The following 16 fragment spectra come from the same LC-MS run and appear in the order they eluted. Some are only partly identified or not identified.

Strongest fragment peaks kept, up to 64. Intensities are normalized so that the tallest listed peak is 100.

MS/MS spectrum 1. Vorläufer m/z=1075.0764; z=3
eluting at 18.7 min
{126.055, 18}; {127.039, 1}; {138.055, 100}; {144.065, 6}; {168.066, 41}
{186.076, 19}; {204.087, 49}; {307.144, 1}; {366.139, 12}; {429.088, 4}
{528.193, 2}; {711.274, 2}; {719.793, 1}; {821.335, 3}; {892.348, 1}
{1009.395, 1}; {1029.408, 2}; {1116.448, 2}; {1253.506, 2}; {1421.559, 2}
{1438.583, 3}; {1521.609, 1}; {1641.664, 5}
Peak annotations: y2+ +C[Carbamidomethyl]K 307.144, y7+ 892.348, y8+ +H 1029.408, y9+ +S 1116.448, y10+ +H 1253.506, oxonium HexNAc fragment 138.055, oxonium HexNAc fragment 144.065, oxonium HexNAc-2H2O 168.066, oxonium HexNAc-H2O 186.076, oxonium HexNAc 204.087, oxonium HexHexNAc 366.139, oxonium Hex2HexNAc 528.193, Y0++ 719.793, Y1++ 821.335, Y0+ 1438.583, Y1+ 1641.664
Putative peptide: AN[Glycan:HexNAc4Hex6]HSHSGDYYC[Carbamidomethyl]K (good, 90%)
Monoisotopic mass: 3222.2076 Da
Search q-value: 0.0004
Order taken from the database: A1-N2, S6-Y10, C11-K12

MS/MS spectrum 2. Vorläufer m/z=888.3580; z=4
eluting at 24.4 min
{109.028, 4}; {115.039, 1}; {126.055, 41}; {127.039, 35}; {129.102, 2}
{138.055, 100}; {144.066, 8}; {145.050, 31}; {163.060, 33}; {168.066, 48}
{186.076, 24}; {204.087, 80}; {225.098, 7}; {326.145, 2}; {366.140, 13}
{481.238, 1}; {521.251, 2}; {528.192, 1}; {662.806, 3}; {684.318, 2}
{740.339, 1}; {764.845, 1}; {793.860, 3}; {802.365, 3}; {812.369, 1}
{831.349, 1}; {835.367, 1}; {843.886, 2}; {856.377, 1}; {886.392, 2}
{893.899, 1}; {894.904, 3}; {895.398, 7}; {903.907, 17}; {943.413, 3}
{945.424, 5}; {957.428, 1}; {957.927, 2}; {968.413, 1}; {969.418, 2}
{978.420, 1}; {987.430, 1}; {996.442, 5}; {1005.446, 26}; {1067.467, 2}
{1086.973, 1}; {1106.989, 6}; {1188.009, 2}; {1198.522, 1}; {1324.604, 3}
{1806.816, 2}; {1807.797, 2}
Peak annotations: y4+ 481.238, y6+ +MQ 740.339, b2+ +SH 225.098, b3+ +T 326.145, y1-H2O+ 129.102, b9-NH3+ 978.420, oxonium HexNAc fragment 138.055, oxonium HexNAc fragment 144.066, oxonium HexNAc-2H2O 168.066, oxonium HexNAc-H2O 186.076, oxonium HexNAc 204.087, oxonium HexHexNAc 366.140, oxonium Hex2HexNAc 528.192, Y0++ 802.365, Y1++ 903.907, Y2++ 1005.446, Y1+ 1806.816
Putative peptide: SHTN[Glycan:HexNAc4Hex7]TSHVMQYGNK (good, 90%)
Monoisotopic mass: 3549.4081 Da
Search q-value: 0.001
Source protein: Legumain (Lgmn, O89017)
Taxon: Mus musculus
Order taken from the database: S1-H2, N4-V8, M9-Q10, Y11-K14

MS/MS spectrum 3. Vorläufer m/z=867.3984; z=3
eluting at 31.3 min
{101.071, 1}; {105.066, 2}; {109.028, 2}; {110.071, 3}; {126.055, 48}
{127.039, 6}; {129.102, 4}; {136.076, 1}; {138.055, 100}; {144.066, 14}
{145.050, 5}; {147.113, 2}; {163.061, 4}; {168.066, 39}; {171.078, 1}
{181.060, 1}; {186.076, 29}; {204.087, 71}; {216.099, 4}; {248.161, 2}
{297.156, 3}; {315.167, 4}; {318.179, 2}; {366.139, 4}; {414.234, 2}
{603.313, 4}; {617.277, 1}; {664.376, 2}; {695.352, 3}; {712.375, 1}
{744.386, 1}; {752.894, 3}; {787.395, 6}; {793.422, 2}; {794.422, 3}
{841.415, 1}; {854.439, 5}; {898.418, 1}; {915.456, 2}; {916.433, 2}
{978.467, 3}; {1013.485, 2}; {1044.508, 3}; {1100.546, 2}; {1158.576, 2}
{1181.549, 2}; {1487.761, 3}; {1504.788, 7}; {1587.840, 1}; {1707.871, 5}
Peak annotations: y1+ +K 147.113, y2+ +T 248.161, y7+ 712.375, y8+ +E 841.415, y9+ +H 978.467, b3+ +VSQ 315.167, b4+ +V 414.234, b6+ +LH 664.376, b7+ +E 793.422, b10+ +GGH 1044.508, b11+ +N 1158.576, y1-H2O+ 129.102, y7-NH3+ 695.352, b3-H2O+ 297.156, oxonium HexNAc fragment 138.055, oxonium HexNAc fragment 144.066, oxonium HexNAc-2H2O 168.066, oxonium HexNAc-H2O 186.076, oxonium HexNAc 204.087, oxonium HexHexNAc 366.139, Y0++ 752.894, Y1++ 854.439, Y0+ 1504.788, Y1+ 1707.871, SQ internal 216.099, imm. Q 101.071, imm. H 110.071
Putative peptide: VSQVLHEGGHN[Glycan:HexNAc3Hex3]VTK (good, 90%)
Monoisotopic mass: 2599.1760 Da
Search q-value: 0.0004
Order taken from the database: V1-Q3, G8-H10

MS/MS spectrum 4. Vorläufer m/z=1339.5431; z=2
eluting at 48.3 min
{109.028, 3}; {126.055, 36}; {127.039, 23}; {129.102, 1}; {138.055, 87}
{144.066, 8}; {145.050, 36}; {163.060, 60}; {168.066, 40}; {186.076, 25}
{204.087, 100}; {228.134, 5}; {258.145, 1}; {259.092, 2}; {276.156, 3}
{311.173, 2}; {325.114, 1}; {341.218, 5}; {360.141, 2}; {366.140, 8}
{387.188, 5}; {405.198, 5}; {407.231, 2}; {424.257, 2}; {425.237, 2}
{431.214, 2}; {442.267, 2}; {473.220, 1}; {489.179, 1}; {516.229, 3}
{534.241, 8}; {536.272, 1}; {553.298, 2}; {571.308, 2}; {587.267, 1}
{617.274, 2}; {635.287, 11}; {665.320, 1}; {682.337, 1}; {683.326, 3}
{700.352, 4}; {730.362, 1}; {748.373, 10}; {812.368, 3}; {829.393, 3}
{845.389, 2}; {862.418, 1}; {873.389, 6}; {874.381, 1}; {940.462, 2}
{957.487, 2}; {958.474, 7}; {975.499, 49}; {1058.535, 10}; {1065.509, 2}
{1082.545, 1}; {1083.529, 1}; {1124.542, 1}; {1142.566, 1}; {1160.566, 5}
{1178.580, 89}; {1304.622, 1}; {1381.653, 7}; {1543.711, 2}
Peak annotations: y2+ +EK 276.156, y3+ +E 405.198, y4+ +E 534.241, y5+ +T 635.287, y6+ +L 748.373, y7+ +N 862.418, b2+ +LN 228.134, b3+ +L 341.218, b4+ +T 442.267, b5+ +E 571.308, b6+ +E 700.352, b7+ +E 829.393, y1-H2O+ 129.102, y2-H2O+ 258.145, y3-H2O+ 387.188, y4-H2O+ 516.229, y5-H2O+ 617.274, y6-H2O+ 730.362, y7-NH3+ 845.389, b4-H2O+ 424.257, b4-NH3+ 425.237, b5-H2O+ 553.298, b6-H2O+ 682.337, b6-NH3+ 683.326, b7-NH3+ 812.368, oxonium HexNAc fragment 138.055, oxonium HexNAc fragment 144.066, oxonium HexNAc-2H2O 168.066, oxonium HexNAc-H2O 186.076, oxonium HexNAc 204.087, oxonium HexHexNAc 366.140, Y0+ 975.499, Y1+ 1178.580, Y2+ 1381.653, Y3+ 1543.711, EE internal 259.092, TEE internal 360.141
Putative peptide: LN[Glycan:HexNAc2Hex8]LTEEEK (good, 90%)
Monoisotopic mass: 2677.0734 Da
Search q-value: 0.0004
Source protein: Carboxylic ester hydrolase (Ces2g, E9PV38)
Taxon: Mus musculus
Order taken from the database: none

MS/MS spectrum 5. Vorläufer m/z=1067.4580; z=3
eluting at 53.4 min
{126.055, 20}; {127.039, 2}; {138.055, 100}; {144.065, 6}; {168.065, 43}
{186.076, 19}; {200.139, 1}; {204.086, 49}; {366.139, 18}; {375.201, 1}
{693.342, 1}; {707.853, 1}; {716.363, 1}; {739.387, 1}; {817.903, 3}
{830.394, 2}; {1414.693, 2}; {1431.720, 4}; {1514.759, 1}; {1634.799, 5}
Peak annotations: y7+ 693.342, y8+ +H 830.394, b3+ +NLF 375.201, b6+ +LNH 739.387, a2+ 200.139, oxonium HexNAc fragment 138.055, oxonium HexNAc fragment 144.065, oxonium HexNAc-2H2O 168.065, oxonium HexNAc-H2O 186.076, oxonium HexNAc 204.086, oxonium HexHexNAc 366.139, Y0++ 716.363, Y1++ 817.903, Y0+ 1431.720, Y1+ 1634.799
Putative peptide: NLFLNHSETASAK, glycosylated (about 1769 Da of glycan, composition uncertain) (good, 90%)

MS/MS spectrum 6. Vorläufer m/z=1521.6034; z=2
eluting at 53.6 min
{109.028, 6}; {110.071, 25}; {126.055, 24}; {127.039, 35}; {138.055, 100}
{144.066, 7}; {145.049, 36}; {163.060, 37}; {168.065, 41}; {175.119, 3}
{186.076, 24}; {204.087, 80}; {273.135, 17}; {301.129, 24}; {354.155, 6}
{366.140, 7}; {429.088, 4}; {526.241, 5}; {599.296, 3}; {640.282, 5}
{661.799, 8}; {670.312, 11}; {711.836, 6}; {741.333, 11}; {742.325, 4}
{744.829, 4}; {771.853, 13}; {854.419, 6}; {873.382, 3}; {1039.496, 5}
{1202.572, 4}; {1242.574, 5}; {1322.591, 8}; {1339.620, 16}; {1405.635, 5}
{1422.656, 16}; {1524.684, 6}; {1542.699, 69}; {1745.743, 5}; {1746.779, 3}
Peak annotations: y1+ +R 175.119, y4+ +GMY 526.241, y5+ +N 640.282, y6+ +T 741.333, y7+ +I 854.419, y9+ +AN 1039.496, y10+ +Y 1202.572, b2+ +HY 301.129, b5+ +ANI 599.296, b3-H2O+ 354.155, a2+ 273.135, oxonium HexNAc fragment 138.055, oxonium HexNAc fragment 144.066, oxonium HexNAc-2H2O 168.065, oxonium HexNAc-H2O 186.076, oxonium HexNAc 204.087, oxonium HexHexNAc 366.140, Y0++ 670.312, Y1++ 771.853, Y0+ 1339.620, Y1+ 1542.699, imm. H 110.071
Putative peptide: HYAN[Glycan:HexNAc2Hex8]ITNGMYR (good, 90%)
Monoisotopic mass: 3041.1952 Da
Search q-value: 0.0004
Source protein: N-fatty-acyl-amino acid synthase/hydrolase PM20D1 (Pm20d1, Q8C165)
Taxon: Mus musculus
Order taken from the database: A3-N4, G8-Y10

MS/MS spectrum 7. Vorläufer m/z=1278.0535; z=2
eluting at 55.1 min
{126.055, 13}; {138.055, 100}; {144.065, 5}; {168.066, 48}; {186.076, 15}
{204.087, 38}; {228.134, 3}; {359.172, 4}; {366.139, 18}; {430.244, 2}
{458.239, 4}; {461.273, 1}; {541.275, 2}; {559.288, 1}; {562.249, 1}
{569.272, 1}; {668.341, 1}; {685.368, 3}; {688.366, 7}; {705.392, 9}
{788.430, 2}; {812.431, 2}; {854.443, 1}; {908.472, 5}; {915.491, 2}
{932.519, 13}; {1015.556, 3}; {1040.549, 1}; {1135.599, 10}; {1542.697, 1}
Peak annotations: y4+ 461.273, y6+ +PF 705.392, b2+ +VQ 228.134, b6+ 685.368, y6-NH3+ 688.366, b5-NH3+ 569.272, b6-NH3+ 668.341, oxonium HexNAc fragment 138.055, oxonium HexNAc fragment 144.065, oxonium HexNAc-2H2O 168.066, oxonium HexNAc-H2O 186.076, oxonium HexNAc 204.087, oxonium HexHexNAc 366.139, Y0+ 932.519, Y1+ 1135.599, PFN internal 359.172, PFNV internal 458.239, PFNVT internal 559.288
Putative peptide: VQPFN[Glycan:HexNAc4Hex5]VTK (good, 90%)
Monoisotopic mass: 2554.0943 Da
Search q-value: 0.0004
Source protein: Lysosome-associated membrane glycoprotein 2 (Lamp2, P17047)
Taxon: Mus musculus
Order taken from the database: V1-Q2, P3-F4, N5-V6, T7-K8

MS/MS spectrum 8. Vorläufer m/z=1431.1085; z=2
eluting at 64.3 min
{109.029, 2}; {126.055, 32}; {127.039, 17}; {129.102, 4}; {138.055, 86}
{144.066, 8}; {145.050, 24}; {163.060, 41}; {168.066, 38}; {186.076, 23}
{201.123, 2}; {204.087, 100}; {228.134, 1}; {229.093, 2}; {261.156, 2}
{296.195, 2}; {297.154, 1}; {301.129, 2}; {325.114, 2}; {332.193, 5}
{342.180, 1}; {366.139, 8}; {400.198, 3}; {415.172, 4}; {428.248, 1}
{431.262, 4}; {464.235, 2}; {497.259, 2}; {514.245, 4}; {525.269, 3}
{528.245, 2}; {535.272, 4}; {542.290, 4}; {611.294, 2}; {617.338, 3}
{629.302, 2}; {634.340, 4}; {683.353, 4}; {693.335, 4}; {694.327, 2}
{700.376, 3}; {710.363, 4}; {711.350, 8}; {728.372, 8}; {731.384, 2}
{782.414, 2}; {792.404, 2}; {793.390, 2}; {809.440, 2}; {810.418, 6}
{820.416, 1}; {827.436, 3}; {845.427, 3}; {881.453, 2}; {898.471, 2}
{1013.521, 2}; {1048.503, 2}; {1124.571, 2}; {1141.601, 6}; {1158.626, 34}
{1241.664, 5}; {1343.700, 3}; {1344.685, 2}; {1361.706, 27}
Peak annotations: y2+ +NK 261.156, y3+ +A 332.193, y4+ +V 431.262, y5+ +W 617.338, y6+ +N 731.384, y7+ +N 845.427, b2+ +VT 201.123, b4+ +IN 428.248, b5+ +N 542.290, b6+ +W 728.372, b7+ +V 827.436, b8+ +A 898.471, y1-H2O+ 129.102, b3-H2O+ 296.195, b5-NH3+ 525.269, b6-H2O+ 710.363, b6-NH3+ 711.350, b7-H2O+ 809.440, b7-NH3+ 810.418, b8-NH3+ 881.453, a6+ 700.376, oxonium HexNAc fragment 138.055, oxonium HexNAc fragment 144.066, oxonium HexNAc-2H2O 168.066, oxonium HexNAc-H2O 186.076, oxonium HexNAc 204.087, oxonium HexHexNAc 366.139, Y0+ 1158.626, Y1+ 1361.706, IN internal 228.134, NN internal 229.093, NW internal 301.129, NWV internal 400.198, NNW internal 415.172
Putative peptide: VTINNWVAN[Glycan:HexNAc2Hex8]K (good, 90%)
Monoisotopic mass: 2860.2006 Da
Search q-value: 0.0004
Source protein: Antithrombin-III (Serpinc1, P32261)
Taxon: Mus musculus
Order taken from the database: V1-T2, N9-K10

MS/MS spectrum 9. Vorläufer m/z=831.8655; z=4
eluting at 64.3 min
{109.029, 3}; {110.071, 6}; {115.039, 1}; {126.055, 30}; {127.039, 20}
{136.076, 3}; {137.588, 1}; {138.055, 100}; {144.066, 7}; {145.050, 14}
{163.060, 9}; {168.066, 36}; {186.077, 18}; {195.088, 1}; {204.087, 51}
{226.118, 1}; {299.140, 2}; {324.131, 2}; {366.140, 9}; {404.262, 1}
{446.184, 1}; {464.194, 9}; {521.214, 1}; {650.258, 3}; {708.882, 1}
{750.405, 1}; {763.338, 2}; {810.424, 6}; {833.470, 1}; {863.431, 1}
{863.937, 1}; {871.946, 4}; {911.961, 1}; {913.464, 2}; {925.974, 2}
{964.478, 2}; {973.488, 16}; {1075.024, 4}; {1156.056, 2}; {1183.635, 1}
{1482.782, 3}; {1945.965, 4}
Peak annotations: y3+ +TRK 404.262, y12++ 708.882, b3+ +YYH 464.194, b4+ +G 521.214, b5+ +E 650.258, b6+ +L 763.338, b3-H2O+ 446.184, a2+ 299.140, oxonium HexNAc fragment 138.055, oxonium HexNAc fragment 144.066, oxonium HexNAc-2H2O 168.066, oxonium HexNAc-H2O 186.077, oxonium HexNAc 204.087, oxonium HexHexNAc 366.140, Y0++ 871.946, Y1++ 973.488, Y2++ 1075.024, Y3++ 1156.056, Y1+ 1945.965, HG internal 195.088, HGE internal 324.131, imm. H 110.071, imm. Y 136.076
Putative peptide: YYHGELSYLN[Glycan:HexNAc3Hex6]VTRK (good, 90%)
Monoisotopic mass: 3323.4338 Da
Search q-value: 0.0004
Order taken from the database: S7-V11, T12-K14

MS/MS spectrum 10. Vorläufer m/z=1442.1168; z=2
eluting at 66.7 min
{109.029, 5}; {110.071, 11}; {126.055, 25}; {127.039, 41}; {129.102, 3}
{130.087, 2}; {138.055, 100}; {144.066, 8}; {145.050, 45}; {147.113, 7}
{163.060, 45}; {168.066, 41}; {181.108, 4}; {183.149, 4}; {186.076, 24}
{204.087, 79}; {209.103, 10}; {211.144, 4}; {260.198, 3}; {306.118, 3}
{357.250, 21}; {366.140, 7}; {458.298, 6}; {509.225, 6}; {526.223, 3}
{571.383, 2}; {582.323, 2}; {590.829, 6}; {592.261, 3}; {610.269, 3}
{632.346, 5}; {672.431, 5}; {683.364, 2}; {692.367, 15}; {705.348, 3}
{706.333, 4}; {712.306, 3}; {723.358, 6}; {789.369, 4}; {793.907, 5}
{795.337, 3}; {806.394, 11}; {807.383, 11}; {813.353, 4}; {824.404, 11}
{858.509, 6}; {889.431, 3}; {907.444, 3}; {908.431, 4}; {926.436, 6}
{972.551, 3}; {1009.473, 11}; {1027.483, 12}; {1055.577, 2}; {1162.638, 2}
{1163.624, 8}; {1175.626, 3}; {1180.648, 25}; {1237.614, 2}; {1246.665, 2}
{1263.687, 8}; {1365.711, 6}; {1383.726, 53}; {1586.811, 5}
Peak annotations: y1+ +K 147.113, y2+ +L 260.198, y3+ +P 357.250, y4+ +T 458.298, y5+ +L 571.383, y6+ +T 672.431, y7+ +W 858.509, y8+ +N 972.551, b2+ +HA 209.103, b4+ +NW 509.225, b5+ +T 610.269, b6+ +L 723.358, b7+ +T 824.404, y1-H2O+ 129.102, y1-NH3+ 130.087, b3-NH3+ 306.118, b5-H2O+ 592.261, b6-H2O+ 705.348, b6-NH3+ 706.333, b7-H2O+ 806.394, b7-NH3+ 807.383, a2+ 181.108, oxonium HexNAc fragment 138.055, oxonium HexNAc fragment 144.066, oxonium HexNAc-2H2O 168.066, oxonium HexNAc-H2O 186.076, oxonium HexNAc 204.087, oxonium HexHexNAc 366.140, Y0++ 590.829, Y1++ 692.367, Y2++ 793.907, Y0+ 1180.648, Y1+ 1383.726, Y2+ 1586.811, PL-CO internal 183.149, PL internal 211.144, imm. H 110.071
Putative peptide: HAN[Glycan:HexNAc2Hex8]WTLTPLK (good, 90%)
Monoisotopic mass: 2882.2214 Da
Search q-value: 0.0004
Source protein: Serum paraoxonase/arylesterase 1 (Pon1, P52430)
Taxon: Mus musculus
Order taken from the database: H1-A2

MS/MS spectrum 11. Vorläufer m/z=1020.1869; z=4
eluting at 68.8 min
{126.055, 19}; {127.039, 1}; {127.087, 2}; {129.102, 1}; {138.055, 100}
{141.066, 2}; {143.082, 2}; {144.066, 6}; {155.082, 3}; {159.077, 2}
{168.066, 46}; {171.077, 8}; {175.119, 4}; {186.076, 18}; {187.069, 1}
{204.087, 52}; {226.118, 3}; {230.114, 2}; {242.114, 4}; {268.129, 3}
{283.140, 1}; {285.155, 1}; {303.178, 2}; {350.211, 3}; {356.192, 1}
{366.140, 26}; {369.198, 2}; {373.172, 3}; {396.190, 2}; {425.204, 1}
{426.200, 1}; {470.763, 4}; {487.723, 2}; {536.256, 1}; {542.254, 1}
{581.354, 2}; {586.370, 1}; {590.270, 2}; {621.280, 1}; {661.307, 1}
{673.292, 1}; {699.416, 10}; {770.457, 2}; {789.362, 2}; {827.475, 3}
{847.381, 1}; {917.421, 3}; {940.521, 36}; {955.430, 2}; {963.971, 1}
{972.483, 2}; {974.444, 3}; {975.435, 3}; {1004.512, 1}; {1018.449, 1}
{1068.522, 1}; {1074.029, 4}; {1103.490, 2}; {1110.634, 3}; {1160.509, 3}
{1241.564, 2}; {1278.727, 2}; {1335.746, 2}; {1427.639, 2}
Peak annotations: y1+ +R 175.119, y3+ +GH 369.198, y5+ +IV 581.354, b2+ +TQ 230.114, b6-H2O+ 673.292, oxonium HexNAc fragment 138.055, oxonium HexNAc fragment 144.066, oxonium HexNAc-2H2O 168.066, oxonium HexNAc-H2O 186.076, oxonium HexNAc 204.087, oxonium HexHexNAc 366.140, Y0++ 972.483, Y1++ 1074.029
Putative peptide: TQLTC[Carbamidomethyl]SLNSSGVDIVGHR plus an N-glycan near 2134 Da; its composition is open (good, 90%)

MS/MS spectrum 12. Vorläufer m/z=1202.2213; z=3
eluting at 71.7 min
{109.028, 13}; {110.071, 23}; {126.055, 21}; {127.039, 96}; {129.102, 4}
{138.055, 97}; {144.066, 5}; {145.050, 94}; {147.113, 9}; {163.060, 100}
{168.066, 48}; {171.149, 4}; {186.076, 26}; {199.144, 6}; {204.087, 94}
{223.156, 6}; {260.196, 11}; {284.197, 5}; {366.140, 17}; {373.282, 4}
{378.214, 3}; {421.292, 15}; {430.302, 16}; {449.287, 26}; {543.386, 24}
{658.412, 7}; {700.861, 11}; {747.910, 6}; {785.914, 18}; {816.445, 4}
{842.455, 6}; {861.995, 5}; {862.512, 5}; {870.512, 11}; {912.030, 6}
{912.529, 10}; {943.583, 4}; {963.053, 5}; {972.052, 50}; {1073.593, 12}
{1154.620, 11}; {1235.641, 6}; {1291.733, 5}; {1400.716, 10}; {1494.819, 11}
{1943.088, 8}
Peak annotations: y1+ +K 147.113, y2+ +I 260.196, y3+ +L 373.282, y4+ +G 430.302, y5+ +I 543.386, y6+ +D 658.412, y9+ +SVV 943.583, y12+ +PNH 1291.733, b2+ +VV 199.144, b4+ +LH 449.287, y1-H2O+ 129.102, a2+ 171.149, a4+ 421.292, oxonium HexNAc fragment 138.055, oxonium HexNAc fragment 144.066, oxonium HexNAc-2H2O 168.066, oxonium HexNAc-H2O 186.076, oxonium HexNAc 204.087, oxonium HexHexNAc 366.140, Y0++ 870.512, Y1++ 972.052, Y2++ 1073.593, Y3++ 1154.620, Y4++ 1235.641, Y1+ 1943.088, IGL internal 284.197, imm. H 110.071
Putative peptide: VVLHPN[Glycan:HexNAc2Hex9]HSVVDIGLIK (good, 90%)
Monoisotopic mass: 3603.6436 Da
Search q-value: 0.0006
Source protein: Haptoglobin (Hp, Q61646)
Taxon: Mus musculus
Order taken from the database: L3-H4, P5-H7, S8-V10

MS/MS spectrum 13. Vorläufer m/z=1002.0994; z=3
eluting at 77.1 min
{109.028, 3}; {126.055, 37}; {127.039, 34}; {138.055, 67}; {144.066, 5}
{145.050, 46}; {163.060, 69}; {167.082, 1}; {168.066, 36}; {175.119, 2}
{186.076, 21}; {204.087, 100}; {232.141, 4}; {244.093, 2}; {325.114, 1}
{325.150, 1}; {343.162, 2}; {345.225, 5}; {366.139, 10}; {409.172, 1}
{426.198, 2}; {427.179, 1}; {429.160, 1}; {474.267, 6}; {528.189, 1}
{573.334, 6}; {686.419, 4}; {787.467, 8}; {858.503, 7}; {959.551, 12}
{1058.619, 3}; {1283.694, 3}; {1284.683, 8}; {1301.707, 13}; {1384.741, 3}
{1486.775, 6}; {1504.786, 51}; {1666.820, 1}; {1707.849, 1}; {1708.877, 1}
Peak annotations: y1+ +R 175.119, y2+ +G 232.141, y3+ +L 345.225, y4+ +E 474.267, y5+ +V 573.334, y6+ +L 686.419, y7+ +T 787.467, y8+ +A 858.503, y9+ +T 959.551, y10+ +V 1058.619, b2+ +EN 244.093, b3+ +V 343.162, b3-H2O+ 325.150, b4-H2O+ 426.198, b4-NH3+ 427.179, oxonium HexNAc fragment 138.055, oxonium HexNAc fragment 144.066, oxonium HexNAc-2H2O 168.066, oxonium HexNAc-H2O 186.076, oxonium HexNAc 204.087, oxonium HexHexNAc 366.139, oxonium Hex2HexNAc 528.189, Y0+ 1301.707, Y1+ 1504.786, Y2+ 1707.849
Putative peptide: EN[Glycan:HexNAc2Hex8]VTATLVELGR (good, 90%)
Monoisotopic mass: 3003.2800 Da
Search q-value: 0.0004
Order taken from the database: E1-N2

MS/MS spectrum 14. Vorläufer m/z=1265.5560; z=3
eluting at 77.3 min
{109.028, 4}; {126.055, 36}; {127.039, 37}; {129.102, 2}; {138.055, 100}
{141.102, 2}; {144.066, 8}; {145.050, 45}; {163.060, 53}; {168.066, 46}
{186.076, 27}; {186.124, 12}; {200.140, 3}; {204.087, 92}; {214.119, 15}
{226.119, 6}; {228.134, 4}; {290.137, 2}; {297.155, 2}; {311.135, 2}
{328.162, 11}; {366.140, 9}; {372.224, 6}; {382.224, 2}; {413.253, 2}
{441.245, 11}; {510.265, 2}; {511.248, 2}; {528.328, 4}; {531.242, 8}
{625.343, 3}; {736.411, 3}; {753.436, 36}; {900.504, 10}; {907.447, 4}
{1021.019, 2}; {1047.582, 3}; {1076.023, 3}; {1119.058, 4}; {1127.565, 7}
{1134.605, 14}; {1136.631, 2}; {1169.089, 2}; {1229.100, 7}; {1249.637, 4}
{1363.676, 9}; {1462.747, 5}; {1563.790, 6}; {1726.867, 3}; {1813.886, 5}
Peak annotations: y3+ +PQK 372.224, y4+ +R 528.328, y6+ +PQ 753.436, y7+ +F 900.504, y8+ +F 1047.582, y9+ +S 1134.605, y10+ +D 1249.637, y11+ +N 1363.676, y12+ +V 1462.747, y13+ +T 1563.790, y14+ +Y 1726.867, y15+ +S 1813.886, y15++ 907.447, y17++ +NI 1021.019, b2+ +NV 214.119, b3+ +N 328.162, b4+ +I 441.245, y1-H2O+ 129.102, y6-NH3+ 736.411, b3-NH3+ 311.135, b5-H2O+ 510.265, b5-NH3+ 511.248, a2+ 186.124, a4+ 413.253, oxonium HexNAc fragment 138.055, oxonium HexNAc fragment 144.066, oxonium HexNAc-2H2O 168.066, oxonium HexNAc-H2O 186.076, oxonium HexNAc 204.087, oxonium HexHexNAc 366.140, Y0++ 1127.565, Y1++ 1229.100, NI-CO internal 200.140, PQ internal 226.119, NI internal 228.134
Putative peptide: NVNISYTVNDSFFPQRPQK + an N-glycan of composition HexNAc2Hex7 (+1540.529 Da) (site open) (good, 90%)

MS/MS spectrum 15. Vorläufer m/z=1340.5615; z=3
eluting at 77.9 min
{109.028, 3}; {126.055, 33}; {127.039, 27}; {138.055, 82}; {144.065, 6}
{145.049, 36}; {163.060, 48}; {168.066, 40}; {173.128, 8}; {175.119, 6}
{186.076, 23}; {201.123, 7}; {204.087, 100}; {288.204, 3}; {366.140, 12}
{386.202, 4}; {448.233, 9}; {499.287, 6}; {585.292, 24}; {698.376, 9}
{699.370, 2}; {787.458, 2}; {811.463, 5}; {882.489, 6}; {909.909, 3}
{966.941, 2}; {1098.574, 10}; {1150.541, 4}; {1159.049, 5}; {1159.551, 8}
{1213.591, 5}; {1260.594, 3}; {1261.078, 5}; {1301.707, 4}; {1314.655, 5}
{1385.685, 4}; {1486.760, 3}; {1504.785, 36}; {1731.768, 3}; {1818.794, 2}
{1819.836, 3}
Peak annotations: y1+ +R 175.119, y2+ +L 288.204, y3+ +C[Carbamidomethyl] 448.233, y4+ +H 585.292, y5+ +I 698.376, y6+ +L 811.463, y7+ +A 882.489, y9+ +SE 1098.574, y10+ +D 1213.591, y11+ +T 1314.655, y12+ +A 1385.685, y15+ +GC[Carbamidomethyl]E 1731.768, y16+ +S 1818.794, y16++ 909.909, b2+ +TV 201.123, b4+ +AN 386.202, b5+ +L 499.287, a2+ 173.128, oxonium HexNAc fragment 138.055, oxonium HexNAc fragment 144.065, oxonium HexNAc-2H2O 168.066, oxonium HexNAc-H2O 186.076, oxonium HexNAc 204.087, oxonium HexHexNAc 366.140, Y0++ 1159.049, Y1++ 1260.594, Y0++ isotope 1159.551
Putative peptide: TVAN[Glycan:HexNAc2Hex8]LSGC[Carbamidomethyl]EATDSEALIHC[Carbamidomethyl]LR (good, 90%)
Monoisotopic mass: 4018.6652 Da
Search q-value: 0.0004
Source protein: Pyrethroid hydrolase Ces2a (Ces2a, Q8QZR3)
Taxon: Mus musculus
Order taken from the database: T1-V2, A3-N4, G7-E9, S13-E14

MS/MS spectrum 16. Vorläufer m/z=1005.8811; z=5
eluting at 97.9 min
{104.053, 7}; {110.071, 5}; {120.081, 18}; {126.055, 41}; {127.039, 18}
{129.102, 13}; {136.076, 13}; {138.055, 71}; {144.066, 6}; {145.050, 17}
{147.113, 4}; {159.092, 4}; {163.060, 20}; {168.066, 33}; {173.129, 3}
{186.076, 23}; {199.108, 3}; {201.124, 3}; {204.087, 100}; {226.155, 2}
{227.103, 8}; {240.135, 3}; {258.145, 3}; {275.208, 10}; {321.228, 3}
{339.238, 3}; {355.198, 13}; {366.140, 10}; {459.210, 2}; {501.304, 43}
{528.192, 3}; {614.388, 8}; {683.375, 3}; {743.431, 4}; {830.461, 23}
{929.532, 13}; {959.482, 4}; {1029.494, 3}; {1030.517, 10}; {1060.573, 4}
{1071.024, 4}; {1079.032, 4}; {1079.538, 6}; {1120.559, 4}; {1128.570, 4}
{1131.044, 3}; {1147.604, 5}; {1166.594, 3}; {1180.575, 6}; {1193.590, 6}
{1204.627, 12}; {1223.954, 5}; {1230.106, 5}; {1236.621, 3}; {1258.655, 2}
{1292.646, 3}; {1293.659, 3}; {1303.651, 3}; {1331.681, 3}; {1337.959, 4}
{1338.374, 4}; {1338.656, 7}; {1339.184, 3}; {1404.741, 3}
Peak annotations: nothing assigned
Putative peptide: unassigned

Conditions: Source organism: Mus musculus. The study maps site-specific N-glycoforms across six mouse tissues (kidney, liver, pancreas, spleen, stomach, testis) to compare glycan heterogeneity between tissues. It uses an MS1-based glycopeptide detection method (Glyco-RIDGE). Glycopeptides were desialylated and some were fractionated on reversed-phase (ODS) before LC-MS. Sample details: material: liver. Proteolysis was carried out with trypsin. Instrument = LTQ Orbitrap Velos.